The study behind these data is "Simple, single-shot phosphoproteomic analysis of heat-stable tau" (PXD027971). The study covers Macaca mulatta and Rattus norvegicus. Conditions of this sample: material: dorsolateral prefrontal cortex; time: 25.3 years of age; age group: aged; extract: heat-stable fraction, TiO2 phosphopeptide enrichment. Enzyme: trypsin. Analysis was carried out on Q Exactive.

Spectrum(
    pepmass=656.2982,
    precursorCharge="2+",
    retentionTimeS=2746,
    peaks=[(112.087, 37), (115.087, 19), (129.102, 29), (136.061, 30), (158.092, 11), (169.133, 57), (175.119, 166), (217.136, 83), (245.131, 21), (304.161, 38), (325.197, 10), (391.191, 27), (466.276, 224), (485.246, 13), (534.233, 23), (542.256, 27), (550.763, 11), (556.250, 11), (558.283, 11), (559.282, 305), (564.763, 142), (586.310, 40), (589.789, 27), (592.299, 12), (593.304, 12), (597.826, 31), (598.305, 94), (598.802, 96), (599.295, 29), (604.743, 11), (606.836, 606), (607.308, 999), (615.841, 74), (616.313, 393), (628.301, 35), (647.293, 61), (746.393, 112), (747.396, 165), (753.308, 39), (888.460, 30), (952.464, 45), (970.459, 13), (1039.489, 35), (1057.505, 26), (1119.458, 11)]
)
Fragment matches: 607.308 -> parent-H3PO4++; 559.282 -> y5; 175.119 -> y1; 217.136 -> a2; 647.293 -> parent-H2O++; 586.310 -> b5; 753.308 -> b6; 304.161 -> y2; 112.087 -> immonium R-NH3; 628.301 -> y6-H3PO4; 1039.489 -> b10-H3PO4; 391.191 -> y3; 542.256 -> y5-NH3; 534.233 -> y9++; 245.131 -> b2; 485.246 -> y9-H3PO4++; 550.763 -> y10-H3PO4++; 158.092 -> y1-NH3; 1119.458 -> b10-H2O
Candidates:
#1 LMGQRS[+79.9663]PASER (99%)
Mods: phosphorylation on S6; Monoisotopic mass: 1310.5802 Da; Mass error: +1.2 ppm; Bond coverage: 6 of 10; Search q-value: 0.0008; Measured neutral mass: 1310.582 Da; Residues whose order the peaks leave open: L1-M2, G3-R5, P7-A8